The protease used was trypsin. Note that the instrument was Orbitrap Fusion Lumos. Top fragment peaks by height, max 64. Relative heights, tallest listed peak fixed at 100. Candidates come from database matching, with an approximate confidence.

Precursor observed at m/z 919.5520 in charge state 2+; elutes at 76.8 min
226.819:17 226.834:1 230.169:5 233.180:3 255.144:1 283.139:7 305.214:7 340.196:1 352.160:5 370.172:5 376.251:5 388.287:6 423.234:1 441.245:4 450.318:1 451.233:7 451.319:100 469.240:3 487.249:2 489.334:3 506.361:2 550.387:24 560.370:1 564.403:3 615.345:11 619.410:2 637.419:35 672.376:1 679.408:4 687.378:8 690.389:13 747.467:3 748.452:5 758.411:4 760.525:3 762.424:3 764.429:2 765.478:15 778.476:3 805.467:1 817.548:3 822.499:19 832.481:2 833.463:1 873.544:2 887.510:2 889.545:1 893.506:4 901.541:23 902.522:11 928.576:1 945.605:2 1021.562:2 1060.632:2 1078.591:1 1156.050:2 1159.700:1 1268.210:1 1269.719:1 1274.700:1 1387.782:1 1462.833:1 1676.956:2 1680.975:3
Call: [TMTpro]-AIW[Trp->Kynurenin]VDQGPVLK[TMTpro]
Estimated confidence: probable
PTMs: a TMTpro tag on the N-terminus, oxidation to kynurenine on W3 and a TMTpro tag on K11 | Formula: C73[13C]14H142N16[15N]4O22 | Error: -3.5 ppm | Intensity explained: 37% | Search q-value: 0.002 | From protein: Large ribosomal subunit protein uL22 (rplV, Q6MJ19) | Observed mass: 1837.089 Da | Residues the ladder does not order: P8-V9
Identified fragments:
* 283.139 = int. QGP
* 305.214 = intact tag
* 376.251 = b1
* 451.319 = y1
* 489.334 = b2
* 564.403 = y2
* 679.408 = b3
* 760.525 = y4
* 778.476 = b4
* 817.548 = y5
* 893.506 = b5
* 928.576 = y6-NH3
* 945.605 = y6
* 1021.562 = b6
* 1060.632 = y7
* 1078.591 = b7
* 1159.700 = y8
* 1274.700 = b9
* 1387.782 = b10